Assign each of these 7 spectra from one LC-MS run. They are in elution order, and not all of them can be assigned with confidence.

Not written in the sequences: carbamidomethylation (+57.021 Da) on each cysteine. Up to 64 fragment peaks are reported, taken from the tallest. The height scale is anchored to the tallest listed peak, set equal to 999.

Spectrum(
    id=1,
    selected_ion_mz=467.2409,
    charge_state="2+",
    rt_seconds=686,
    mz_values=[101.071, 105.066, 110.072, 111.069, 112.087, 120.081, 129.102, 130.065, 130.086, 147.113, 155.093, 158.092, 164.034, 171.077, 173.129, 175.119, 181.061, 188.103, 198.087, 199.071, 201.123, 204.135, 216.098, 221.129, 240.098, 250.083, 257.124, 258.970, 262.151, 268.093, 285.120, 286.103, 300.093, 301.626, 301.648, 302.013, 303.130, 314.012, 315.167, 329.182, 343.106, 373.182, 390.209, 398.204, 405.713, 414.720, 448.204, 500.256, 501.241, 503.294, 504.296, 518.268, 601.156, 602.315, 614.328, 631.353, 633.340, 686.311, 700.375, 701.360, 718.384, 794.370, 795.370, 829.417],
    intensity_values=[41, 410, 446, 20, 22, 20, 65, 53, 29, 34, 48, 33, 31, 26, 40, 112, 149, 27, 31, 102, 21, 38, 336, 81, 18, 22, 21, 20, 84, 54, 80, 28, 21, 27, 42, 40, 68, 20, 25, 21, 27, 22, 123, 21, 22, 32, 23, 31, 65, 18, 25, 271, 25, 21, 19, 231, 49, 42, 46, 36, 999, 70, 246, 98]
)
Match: SQSLQQSR - highly likely
Mods: none | Monoisotopic mass: 932.4676 Da | Mass error: -0.3 ppm | Protein: Uncharacterized protein (XELAEV_18032707mg, A0A974HDB1) | Observed mass: 932.467 Da | Residues whose order the peaks leave open: S1-Q2
Peak annotations: y6 = 718.384, b2 = 216.098, y4 = 518.268, y5 = 631.353, y3 = 390.209, y1 = 175.119, b2-NH3 = 199.071, y7-NH3 = 829.417, y2 = 262.151, b3-H2O = 285.120, b3 = 303.130, y4-NH3 = 501.241, y6-H2O = 700.375, imm. Q = 101.071, int SL-CO = 173.129, y6-NH3 = 701.360, y1-NH3 = 158.092, y7-H2O²⁺ = 414.720, b2-H2O = 198.087, y4-H2O = 500.256, b3-NH3 = 286.103, a2 = 188.103, y3-NH3 = 373.182, imm. R-NH3 = 112.087, b4-H2O = 398.204, int QSL = 329.182, int QQ = 257.124, int SL = 201.123, y5-NH3 = 614.328

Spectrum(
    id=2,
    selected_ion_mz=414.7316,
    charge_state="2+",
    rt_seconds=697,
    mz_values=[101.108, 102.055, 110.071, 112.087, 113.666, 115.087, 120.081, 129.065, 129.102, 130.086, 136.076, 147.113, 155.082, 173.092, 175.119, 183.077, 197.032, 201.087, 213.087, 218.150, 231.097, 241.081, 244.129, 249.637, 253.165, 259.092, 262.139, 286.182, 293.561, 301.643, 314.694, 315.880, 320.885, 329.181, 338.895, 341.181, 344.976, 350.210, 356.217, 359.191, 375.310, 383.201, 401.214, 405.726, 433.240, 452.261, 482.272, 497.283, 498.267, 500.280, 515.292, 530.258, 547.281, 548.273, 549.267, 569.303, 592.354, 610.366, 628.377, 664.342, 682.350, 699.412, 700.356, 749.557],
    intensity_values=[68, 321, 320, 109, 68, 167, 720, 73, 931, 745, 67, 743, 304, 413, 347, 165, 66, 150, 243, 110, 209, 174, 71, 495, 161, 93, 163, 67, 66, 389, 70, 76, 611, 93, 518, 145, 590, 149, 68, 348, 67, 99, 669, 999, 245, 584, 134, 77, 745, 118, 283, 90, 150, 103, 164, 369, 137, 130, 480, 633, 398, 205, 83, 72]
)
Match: EALRPDK - almost certain
Mods: none | Monoisotopic mass: 827.4501 Da | Mass error: -1.8 ppm | Protein: procollagen-lysine 5-dioxygenase (plod3.L, Q7ZY90) | Observed mass: 827.449 Da | Residues whose order the peaks leave open: none
Peak annotations: parent-H2O²⁺ = 405.726, y1-H2O = 129.102, y4-NH3 = 498.267, y1-NH3 = 130.086, y1 = 147.113, b6-H2O = 664.342, b4-H2O = 452.261, y4-NH3²⁺ = 249.637, y5 = 628.377, a2 = 173.092, b6 = 682.350, y3 = 359.191, a1 = 102.055, y4 = 515.292, int PD = 213.087, y6 = 699.412, b2-H2O = 183.077, y2 = 262.139, b2 = 201.087, y6²⁺ = 350.210, y3-H2O = 341.181, int LRPD = 482.272, y5-H2O = 610.366, imm. R-NH3 = 112.087, y4-H2O = 497.283, y2-H2O = 244.129, y5²⁺ = 314.694, imm. K = 101.108

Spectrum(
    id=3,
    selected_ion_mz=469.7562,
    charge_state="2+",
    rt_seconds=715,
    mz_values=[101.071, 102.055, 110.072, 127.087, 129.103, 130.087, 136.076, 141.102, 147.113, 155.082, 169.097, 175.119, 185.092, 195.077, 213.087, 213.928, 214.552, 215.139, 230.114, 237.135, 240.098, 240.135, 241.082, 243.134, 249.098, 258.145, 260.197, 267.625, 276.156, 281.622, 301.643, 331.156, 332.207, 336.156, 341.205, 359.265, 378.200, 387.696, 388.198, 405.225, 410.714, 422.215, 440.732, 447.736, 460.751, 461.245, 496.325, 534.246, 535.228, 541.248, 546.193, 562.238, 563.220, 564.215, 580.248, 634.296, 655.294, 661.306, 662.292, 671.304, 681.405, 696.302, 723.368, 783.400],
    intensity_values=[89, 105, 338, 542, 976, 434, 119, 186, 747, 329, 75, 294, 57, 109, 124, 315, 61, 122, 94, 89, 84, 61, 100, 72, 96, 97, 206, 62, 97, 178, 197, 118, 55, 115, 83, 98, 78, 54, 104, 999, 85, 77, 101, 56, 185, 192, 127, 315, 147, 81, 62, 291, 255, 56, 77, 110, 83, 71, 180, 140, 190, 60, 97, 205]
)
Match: QEANHVLK - highly likely
Mods: none | Monoisotopic mass: 937.4981 Da | Mass error: -0.3 ppm | Observed mass: 937.498 Da | Residues whose order the peaks leave open: Q1-E2, A3-N4
Peak annotations: y1-H2O = 129.103, y1 = 147.113, y1-NH3 = 130.087, imm. H = 110.072, b5-H2O = 562.238, b5-NH3 = 563.220, y2 = 260.197, parent-NH3²⁺ = 461.245, y6 = 681.405, parent-H2O²⁺ = 460.751, b6-NH3 = 662.292, b5-H2O²⁺ = 281.622, y4 = 496.325, b6-H2O²⁺ = 331.156, imm. E = 102.055, b2-NH3 = 241.082, y3 = 359.265, a2 = 230.114, a1 = 101.071, b2-H2O = 240.098, y6²⁺ = 341.205, int ANHV = 422.215, b5 = 580.248, b6-H2O = 661.306, b7-H2O²⁺ = 387.696

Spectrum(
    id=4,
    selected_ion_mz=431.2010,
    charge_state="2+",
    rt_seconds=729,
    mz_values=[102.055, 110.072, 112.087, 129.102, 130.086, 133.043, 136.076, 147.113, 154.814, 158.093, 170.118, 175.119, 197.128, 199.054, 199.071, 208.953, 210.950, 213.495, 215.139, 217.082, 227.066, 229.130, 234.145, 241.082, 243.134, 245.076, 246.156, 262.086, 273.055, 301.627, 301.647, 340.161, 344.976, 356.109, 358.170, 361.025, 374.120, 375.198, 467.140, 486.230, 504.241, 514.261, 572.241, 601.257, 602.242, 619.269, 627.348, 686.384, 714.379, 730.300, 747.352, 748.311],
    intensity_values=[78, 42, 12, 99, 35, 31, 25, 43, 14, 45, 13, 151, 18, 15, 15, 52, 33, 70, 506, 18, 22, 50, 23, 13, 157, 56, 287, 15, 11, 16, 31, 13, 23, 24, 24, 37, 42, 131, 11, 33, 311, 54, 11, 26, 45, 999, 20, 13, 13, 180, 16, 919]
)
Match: IEDEEAR - highly likely
Mods: none | Monoisotopic mass: 860.3876 Da | Mass error: -0.1 ppm | Observed mass: 860.387 Da | Residues whose order the peaks leave open: none
Peak annotations: y5 = 619.269, y6 = 748.311, a2 = 215.139, y4 = 504.241, y2 = 246.156, y6-H2O = 730.300, b2 = 243.134, y1 = 175.119, y3 = 375.198, imm. E = 102.055, int ED = 245.076, y2-NH3 = 229.130, y1-NH3 = 158.093, y5-NH3 = 602.242, int EDE = 374.120, y4-H2O = 486.230, y5-H2O = 601.257, int EDE-H2O = 356.109, y3-NH3 = 358.170, int ED-H2O = 227.066, int ED-CO = 217.082, y5-NH3²⁺ = 301.627, imm. R-NH3 = 112.087

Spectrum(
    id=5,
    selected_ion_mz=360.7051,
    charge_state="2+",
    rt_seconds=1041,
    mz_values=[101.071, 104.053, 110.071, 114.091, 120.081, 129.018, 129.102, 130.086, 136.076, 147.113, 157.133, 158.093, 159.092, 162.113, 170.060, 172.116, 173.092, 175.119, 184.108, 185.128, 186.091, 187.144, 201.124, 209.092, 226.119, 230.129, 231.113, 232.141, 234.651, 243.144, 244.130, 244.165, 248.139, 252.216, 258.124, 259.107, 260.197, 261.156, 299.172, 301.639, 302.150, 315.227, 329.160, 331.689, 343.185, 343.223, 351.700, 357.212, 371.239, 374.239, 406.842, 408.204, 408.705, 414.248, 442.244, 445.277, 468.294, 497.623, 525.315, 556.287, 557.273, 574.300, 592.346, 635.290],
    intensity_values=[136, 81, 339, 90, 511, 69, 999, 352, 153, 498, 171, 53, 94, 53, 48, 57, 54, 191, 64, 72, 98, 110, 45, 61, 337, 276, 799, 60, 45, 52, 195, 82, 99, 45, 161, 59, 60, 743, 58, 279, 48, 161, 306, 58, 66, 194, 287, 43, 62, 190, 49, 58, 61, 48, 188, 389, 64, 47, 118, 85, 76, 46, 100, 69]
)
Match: unidentified
Observed mass: 719.396 Da

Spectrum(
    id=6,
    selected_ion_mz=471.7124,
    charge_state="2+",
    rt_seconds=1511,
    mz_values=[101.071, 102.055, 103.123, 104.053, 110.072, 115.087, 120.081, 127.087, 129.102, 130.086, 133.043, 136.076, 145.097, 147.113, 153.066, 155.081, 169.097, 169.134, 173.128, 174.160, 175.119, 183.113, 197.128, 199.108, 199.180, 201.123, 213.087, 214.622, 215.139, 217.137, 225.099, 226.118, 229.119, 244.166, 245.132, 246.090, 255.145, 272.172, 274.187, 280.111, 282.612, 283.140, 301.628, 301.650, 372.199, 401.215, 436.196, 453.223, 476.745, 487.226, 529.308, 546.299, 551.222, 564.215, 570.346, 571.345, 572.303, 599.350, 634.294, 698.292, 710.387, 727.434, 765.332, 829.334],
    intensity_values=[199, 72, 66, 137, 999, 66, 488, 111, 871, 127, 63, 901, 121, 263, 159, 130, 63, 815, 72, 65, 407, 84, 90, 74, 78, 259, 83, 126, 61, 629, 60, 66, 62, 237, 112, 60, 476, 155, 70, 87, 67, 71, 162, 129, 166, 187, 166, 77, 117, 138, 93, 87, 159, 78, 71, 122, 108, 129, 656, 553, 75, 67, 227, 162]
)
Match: LMFDM(ox)NR - highly likely
Mods: oxidation on M5 | Monoisotopic mass: 941.4099 Da | Mass error: +0.4 ppm | Observed mass: 941.410 Da | Residues whose order the peaks leave open: M5-N6
Peak annotations: y5-CH4SO = 634.294, a2 = 217.137, y5 = 698.292, imm. F = 120.081, y1 = 175.119, y6-CH4SO = 765.332, y3 = 436.196, y3-CH4SO = 372.199, y6 = 829.334, y4 = 551.222, y4-CH4SO = 487.226, imm. M = 104.053, b2 = 245.132

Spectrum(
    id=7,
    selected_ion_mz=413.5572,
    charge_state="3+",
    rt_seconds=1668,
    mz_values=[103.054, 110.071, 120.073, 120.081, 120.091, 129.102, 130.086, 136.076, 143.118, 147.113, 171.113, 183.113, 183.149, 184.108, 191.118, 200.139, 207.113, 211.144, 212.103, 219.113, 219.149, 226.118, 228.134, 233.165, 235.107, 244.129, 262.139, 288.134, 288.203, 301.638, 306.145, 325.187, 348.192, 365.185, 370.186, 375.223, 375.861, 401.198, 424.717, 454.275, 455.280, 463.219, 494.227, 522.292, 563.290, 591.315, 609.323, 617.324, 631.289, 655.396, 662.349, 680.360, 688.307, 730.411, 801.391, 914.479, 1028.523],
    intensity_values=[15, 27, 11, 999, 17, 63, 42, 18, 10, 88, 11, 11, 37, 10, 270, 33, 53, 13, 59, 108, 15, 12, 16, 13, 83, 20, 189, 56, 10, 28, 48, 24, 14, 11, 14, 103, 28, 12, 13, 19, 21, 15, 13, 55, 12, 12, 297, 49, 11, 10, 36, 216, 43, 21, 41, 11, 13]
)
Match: LPNLLGHESMK - highly likely
Mods: none | Monoisotopic mass: 1237.6489 Da | Mass error: +0.7 ppm | Observed mass: 1237.650 Da | Residues whose order the peaks leave open: S9-M10
Peak annotations: y1 = 147.113, y1-H2O = 129.102, y6 = 688.307, y1-NH3 = 130.086, y7 = 801.391, a2 = 183.149, y10³⁺ = 375.861, imm. H = 110.071, b3 = 325.187, b2 = 211.144, y4 = 494.227, y9 = 1028.523, y10²⁺ = 563.290, y7²⁺ = 401.198, y3 = 365.185, y8 = 914.479, y5 = 631.289

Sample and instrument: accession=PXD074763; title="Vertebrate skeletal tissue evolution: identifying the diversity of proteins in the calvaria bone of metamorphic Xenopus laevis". The sample under study is from Xenopus laevis. Sample details: material: calvaria bone (frontoparietal); time: stage NF60 (metamorphic tadpole). Peptides were produced with trypsin as the protease. MS instrument: Q Exactive HF-X | fragmentation: HCD.